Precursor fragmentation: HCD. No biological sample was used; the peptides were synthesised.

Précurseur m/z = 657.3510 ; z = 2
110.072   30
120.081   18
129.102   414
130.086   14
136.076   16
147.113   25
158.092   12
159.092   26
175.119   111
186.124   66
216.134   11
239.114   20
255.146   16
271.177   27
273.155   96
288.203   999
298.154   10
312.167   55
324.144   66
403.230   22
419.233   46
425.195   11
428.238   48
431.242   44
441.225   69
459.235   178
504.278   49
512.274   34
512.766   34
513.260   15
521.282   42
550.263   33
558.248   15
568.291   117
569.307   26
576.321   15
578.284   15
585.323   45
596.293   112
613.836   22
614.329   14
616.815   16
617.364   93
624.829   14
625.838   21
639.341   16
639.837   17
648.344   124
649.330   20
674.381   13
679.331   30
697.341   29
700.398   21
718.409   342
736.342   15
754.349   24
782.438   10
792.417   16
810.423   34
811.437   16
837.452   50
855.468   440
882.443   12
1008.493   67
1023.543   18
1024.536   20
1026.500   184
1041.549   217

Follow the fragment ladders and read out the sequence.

The precursor is at m/z 657.3510, its charge is 2+, and its neutral mass is 1312.687 Da.

y ladder (C-terminus first), start = water + proton (19.018):
y1 175.119: +156.101 = R
y2 288.203: +113.084 = L/I
y3 403.230: +115.027 = D
y4 504.278: +101.048 = T
y5 617.364: +113.086 = L/I
y6 718.409: +101.045 = T
y7 855.468: +137.059 = H
y8 1041.549: +186.081 = W
Gap between the last y ion and the whole peptide (MH+): 272.15 = residues not identified by this step

Starting from a proton (1.007), the b series reads from the N-terminus:
b(n) 273.155: +272.148 = residues not identified by this step
b(n) 459.235: +186.080 = W
b(n) 596.293: +137.058 = H
b(n) 697.341: +101.048 = T
b(n) 810.423: +113.082 = L/I
b(n) 1026.500: +216.077 = a gap (could be D + T, or E + S, in either order)
Spacing between the final b ion and MH+ minus water: 269.18 = a gap (could be L/I + R, in either order)

Partial sequence: [272.148 Da]WHTLTDLR. Any L could be I.

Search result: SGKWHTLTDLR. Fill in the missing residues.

272.148: SGK, 272.148 by calculation
Total: 1312.689 Da calculated, 1312.687 Da from the precursor.

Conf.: 0.99
Assignments: y1 at 175.119, y2 at 288.203, y3 at 403.230, y4 at 504.278, y5 at 617.364, y6 at 718.409, y7 at 855.468, y7++ at 428.238, y8 at 1041.549, y8++ at 521.282, y9++ at 585.323, y10++ at 613.836, b3 at 273.155, b4 at 459.235, b5 at 596.293, b6 at 697.341, b7 at 810.423, b9 at 1026.500, y1-NH3 at 158.092, y2-NH3 at 271.177, y6-H2O at 700.398, y7-H2O at 837.452, y7-H2O++ at 419.233, y8-H2O at 1023.543, y8-H2O++ at 512.274, y8-NH3++ at 512.766, y9-H2O++ at 576.321, b3-H2O at 255.146, b4-H2O at 441.225, b5-H2O at 578.284, b6-H2O at 679.331, b7-H2O at 792.417, b9-H2O at 1008.493, a4 at 431.242, prec-H2O++ at 648.344, internal-GK at 186.124, internal-HT at 239.114, internal-WH at 324.144, internal-WHT at 425.195, imm H at 110.072, imm W at 159.092